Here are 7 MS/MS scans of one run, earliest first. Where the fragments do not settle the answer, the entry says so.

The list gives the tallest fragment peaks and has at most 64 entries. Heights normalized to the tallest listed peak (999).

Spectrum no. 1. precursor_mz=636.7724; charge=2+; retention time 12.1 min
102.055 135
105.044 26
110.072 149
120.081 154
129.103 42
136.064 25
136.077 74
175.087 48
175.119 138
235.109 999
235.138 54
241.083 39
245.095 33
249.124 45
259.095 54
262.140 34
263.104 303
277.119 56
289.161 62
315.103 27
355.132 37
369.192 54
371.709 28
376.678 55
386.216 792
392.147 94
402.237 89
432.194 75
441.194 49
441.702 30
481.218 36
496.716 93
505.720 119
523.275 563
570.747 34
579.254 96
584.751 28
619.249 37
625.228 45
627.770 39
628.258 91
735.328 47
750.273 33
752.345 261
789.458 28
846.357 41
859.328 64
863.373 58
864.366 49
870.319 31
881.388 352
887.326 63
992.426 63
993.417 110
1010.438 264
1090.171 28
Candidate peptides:
1. DFEENDHPNR - high
Error: +10.6 ppm | Cleavages seen: 8 of 9 | From protein: Cytochrome b-c1 complex subunit 1, mitochondrial (COR1, P07256) | Taxon: Saccharomyces cerevisiae | Precursor neutral mass: 1271.530 Da
Peak labels:
175.119 y1
289.161 y2
386.216 y3
523.275 y4
752.345 y6
376.678 y6²⁺
881.388 y7
441.194 y7²⁺
1010.438 y8
505.720 y8²⁺
579.254 y9²⁺
263.104 b2
392.147 b3
887.326 b7
369.192 y3-NH3
863.373 y7-H2O
864.366 y7-NH3
432.194 y7-H2O²⁺
992.426 y8-H2O
496.716 y8-H2O²⁺
245.095 b2-H2O
235.109 a2
859.328 a7
628.258 precursor-NH3²⁺
241.083 int(EE-H2O)
249.124 int(FE-CO)
259.095 int(EE)
277.119 int(FE)
102.055 E immonium
110.072 H immonium
120.081 F immonium

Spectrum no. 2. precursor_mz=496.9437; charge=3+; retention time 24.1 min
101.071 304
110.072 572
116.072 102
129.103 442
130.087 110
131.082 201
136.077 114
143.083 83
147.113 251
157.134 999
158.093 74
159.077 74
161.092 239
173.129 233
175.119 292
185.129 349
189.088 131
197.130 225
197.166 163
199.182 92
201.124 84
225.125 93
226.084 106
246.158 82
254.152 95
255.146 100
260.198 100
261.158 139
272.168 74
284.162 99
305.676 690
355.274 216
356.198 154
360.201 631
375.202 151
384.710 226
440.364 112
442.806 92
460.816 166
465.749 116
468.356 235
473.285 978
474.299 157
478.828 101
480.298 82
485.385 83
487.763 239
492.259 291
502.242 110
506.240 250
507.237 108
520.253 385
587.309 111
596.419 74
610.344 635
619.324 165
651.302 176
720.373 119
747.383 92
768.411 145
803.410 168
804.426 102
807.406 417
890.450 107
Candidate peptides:
1. KLLIQNQDEM[Oxidation]LK - moderate
2. KILIQNQDEM[Oxidation]IK - very low
I/L variants: identical fragment masses.
Precursor neutral mass: 1487.809 Da
Peak labels, assuming the first:
147.113 y1
260.198 y2
651.302 y5
355.274 b3
468.356 b4
596.419 b5
129.103 y1-H2O
130.087 y1-NH3
587.309 y5-CH4SO
440.364 a4
101.071 Q immonium

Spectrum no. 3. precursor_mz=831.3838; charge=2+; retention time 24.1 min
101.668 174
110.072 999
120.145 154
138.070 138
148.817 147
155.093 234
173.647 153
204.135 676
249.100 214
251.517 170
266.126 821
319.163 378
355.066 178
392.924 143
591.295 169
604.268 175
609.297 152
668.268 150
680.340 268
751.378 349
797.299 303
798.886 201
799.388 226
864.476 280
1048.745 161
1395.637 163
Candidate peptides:
1. HQETLAAIESM[Oxidation]DN[Deamidated]GK via the M+1 peak - moderate
Precursor neutral mass: 1660.753 Da (M+1 peak)
Peak labels:
204.135 y2
319.163 y3
668.268 y6
797.299 y7
1395.637 y13
266.126 b2
609.297 b5
680.340 b6
751.378 b7
249.100 b2-NH3
591.295 b5-H2O
798.886 precursor-CH4SO²⁺
110.072 H immonium
799.388 precursor-CH4SO²⁺ M+1

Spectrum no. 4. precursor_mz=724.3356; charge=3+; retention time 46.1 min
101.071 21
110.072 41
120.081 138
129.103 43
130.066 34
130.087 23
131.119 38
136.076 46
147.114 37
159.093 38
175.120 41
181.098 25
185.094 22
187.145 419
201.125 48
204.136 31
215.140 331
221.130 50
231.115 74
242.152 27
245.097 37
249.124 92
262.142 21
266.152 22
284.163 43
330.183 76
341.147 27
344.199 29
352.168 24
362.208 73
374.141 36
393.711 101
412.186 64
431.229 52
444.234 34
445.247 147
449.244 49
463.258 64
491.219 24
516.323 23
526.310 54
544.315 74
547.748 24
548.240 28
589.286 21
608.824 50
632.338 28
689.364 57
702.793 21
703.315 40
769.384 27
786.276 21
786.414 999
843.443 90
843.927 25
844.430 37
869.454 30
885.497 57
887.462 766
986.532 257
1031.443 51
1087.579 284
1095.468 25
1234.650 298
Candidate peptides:
1. LQPENAIPM[Oxidation]EPWNGEADDK via the M+1 peak - very low
Precursor neutral mass: 2169.985 Da (M+1 peak)
Peak labels:
147.114 y1
262.142 y2
1031.443 y9
702.793 y12²⁺
242.152 b2
129.103 y1-H2O
130.087 y1-NH3
101.071 Q immonium
159.093 W immonium

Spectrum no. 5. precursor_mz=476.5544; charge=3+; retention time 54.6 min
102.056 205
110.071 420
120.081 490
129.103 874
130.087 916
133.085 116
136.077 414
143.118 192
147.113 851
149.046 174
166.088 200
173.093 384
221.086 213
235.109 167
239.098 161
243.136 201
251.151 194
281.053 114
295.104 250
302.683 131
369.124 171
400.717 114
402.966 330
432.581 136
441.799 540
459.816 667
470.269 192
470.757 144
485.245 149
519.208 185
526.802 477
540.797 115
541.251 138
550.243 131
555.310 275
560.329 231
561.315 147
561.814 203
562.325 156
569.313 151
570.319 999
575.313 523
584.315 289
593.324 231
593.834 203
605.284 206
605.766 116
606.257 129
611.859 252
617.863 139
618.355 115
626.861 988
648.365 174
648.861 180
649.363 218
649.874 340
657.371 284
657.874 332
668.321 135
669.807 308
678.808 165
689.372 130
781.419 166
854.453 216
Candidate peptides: not identified
Precursor neutral mass: 1426.641 Da

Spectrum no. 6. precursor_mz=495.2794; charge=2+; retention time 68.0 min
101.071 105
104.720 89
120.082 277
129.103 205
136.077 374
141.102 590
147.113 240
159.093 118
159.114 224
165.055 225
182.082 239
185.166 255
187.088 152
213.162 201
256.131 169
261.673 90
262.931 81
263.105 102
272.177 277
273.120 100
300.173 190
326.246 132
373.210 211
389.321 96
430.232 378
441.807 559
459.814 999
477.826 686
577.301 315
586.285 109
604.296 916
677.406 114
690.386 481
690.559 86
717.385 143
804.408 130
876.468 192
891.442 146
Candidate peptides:
1. LWLFGPEK - very high
Error: +6.1 ppm | Cleavages seen: 6 of 7 | From protein: Branched-chain-amino-acid aminotransferase, mitochondrial (BAT1, P38891) | Taxon: Saccharomyces cerevisiae | Precursor neutral mass: 988.544 Da
Peak labels:
147.113 y1
373.210 y3
430.232 y4
577.301 y5
690.386 y6
876.468 y7
300.173 b2
129.103 y1-H2O
272.177 a2
120.082 F immonium
159.093 W immonium

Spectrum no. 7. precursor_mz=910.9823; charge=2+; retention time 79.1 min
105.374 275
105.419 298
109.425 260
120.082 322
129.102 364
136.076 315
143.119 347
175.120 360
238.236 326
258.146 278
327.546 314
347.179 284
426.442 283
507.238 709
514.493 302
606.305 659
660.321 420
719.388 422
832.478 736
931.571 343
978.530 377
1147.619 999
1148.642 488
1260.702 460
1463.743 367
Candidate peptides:
1. GLSTSDISEVLLVGGMSR - high
Error: +8.3 ppm | Cleavages seen: 8 of 17 | From protein: Import motor subunit, mitochondrial (SSC1, P0CS90) | Taxon: Saccharomyces cerevisiae | Precursor neutral mass: 1819.950 Da
Peak labels:
175.120 y1
507.238 y5
606.305 y6
719.388 y7
832.478 y8
1147.619 y11
1260.702 y12
258.146 b3
143.119 a2

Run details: This one is from Saccharomyces cerevisiae. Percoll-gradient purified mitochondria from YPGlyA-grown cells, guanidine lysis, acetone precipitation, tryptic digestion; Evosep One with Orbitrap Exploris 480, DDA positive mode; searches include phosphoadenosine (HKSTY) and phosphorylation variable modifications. Recorded for this sample: material: mitochondria; genotype: wild type; method: Orbitrap Exploris 480, DDA positive mode. The protease used was trypsin. The method of fragmentation was HCD.